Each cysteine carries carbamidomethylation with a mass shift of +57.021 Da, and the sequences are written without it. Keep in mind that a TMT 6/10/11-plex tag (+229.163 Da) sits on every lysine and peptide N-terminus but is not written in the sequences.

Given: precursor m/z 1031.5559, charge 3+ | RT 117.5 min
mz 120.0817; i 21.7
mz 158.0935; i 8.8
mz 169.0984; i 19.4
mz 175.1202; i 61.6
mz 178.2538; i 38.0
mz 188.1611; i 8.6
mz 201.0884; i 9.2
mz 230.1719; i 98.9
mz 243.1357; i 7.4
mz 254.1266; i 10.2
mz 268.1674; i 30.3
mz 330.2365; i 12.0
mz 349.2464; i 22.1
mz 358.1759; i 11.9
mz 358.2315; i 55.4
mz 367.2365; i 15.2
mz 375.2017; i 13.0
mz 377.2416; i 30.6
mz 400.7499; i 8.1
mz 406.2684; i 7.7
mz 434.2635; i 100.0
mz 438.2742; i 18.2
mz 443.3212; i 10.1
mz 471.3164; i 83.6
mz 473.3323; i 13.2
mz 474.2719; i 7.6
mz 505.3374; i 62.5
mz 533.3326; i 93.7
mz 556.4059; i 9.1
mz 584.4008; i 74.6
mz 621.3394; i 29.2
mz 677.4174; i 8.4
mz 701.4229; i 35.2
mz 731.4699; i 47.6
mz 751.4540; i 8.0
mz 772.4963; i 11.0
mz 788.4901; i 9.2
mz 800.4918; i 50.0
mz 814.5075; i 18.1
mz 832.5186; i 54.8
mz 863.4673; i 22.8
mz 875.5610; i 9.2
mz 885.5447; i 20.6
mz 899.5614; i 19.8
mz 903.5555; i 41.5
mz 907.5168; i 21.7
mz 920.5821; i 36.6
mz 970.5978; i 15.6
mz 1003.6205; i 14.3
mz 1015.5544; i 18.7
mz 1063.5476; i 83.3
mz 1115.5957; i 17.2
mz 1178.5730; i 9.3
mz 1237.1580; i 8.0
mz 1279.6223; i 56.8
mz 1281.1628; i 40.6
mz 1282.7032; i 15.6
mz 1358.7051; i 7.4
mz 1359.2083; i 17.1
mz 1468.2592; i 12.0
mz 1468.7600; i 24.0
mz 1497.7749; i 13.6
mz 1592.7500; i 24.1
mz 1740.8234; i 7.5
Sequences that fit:
  FGVPAVVAINRFPTDTDAELEFVAER [0.99]
PTMs: only the fixed ones
Calculated mass: 3091.6181 Da
Precursor mass error: +9.0 ppm
Intensity explained: 61%
Bond coverage: 17 of 25
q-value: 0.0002
Protein match: Formate--tetrahydrofolate ligase 1 (fhs1, Q251P8)
Protein's organism: Desulfitobacterium hafniense
Observed mass: 3091.646 Da
Fragment annotation: 120.0817 immonium F, 158.0935 y1-NH3, 169.0984 internal PA, 175.1202 y1, 201.0884 internal AE, 230.1719 tag ion, 243.1357 internal EL, 268.1674 internal VPA, 349.2464 a1, 358.1759 y3-NH3, 367.2365 internal VPAV, 375.2017 y3, 377.2416 b1, 406.2684 a2, 434.2635 b2, 438.2742 internal PAVVA, 474.2719 y4, 505.3374 a3, 533.3326 b3, 621.3394 y5, 677.4174 b11^2, 701.4229 b5, 772.4963 a6, 800.4918 b6, 863.4673 y7, 899.5614 b7, 907.5168 b15^2, 970.5978 b8, 1015.5544 b17^2, 1063.5476 y9, 1115.5957 b19^2, 1178.5730 y10, 1279.6223 y11, 1358.7051 y25^2, 1359.2083 y25^2 iso1, 1592.7500 y14

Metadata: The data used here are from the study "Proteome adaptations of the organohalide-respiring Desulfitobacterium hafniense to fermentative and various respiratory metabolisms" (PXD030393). Species: Desulfitobacterium hafniense DCB-2. Recorded for this sample: strain: DCB-2; material: cells; extract: OFF-Gel peptide fraction; fraction: 01. Digestion of the proteins employed trypsin. For these measurements the instrument was Orbitrap Fusion Lumos and fragmentation was done by HCD.